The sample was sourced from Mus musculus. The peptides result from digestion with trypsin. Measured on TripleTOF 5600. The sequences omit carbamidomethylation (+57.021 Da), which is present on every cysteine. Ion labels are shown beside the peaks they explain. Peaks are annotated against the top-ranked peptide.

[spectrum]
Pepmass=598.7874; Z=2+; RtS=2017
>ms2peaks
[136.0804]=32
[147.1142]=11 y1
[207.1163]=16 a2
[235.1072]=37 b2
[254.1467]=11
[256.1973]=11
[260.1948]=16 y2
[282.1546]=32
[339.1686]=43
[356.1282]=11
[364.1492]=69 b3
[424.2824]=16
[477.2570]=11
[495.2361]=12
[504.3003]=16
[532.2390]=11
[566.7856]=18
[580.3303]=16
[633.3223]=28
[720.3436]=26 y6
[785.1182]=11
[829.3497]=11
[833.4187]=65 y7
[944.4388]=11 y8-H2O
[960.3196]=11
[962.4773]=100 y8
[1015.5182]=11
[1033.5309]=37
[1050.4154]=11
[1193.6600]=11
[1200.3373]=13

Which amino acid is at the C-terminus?
It is lysine (K).

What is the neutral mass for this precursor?
That works out to 1195.560 Da: (m/z − 1.00728) × 2.

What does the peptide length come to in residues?
The peptide is 10 residues long.

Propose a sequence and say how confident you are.
YAELSEEDLK (99%)

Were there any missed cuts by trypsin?
None.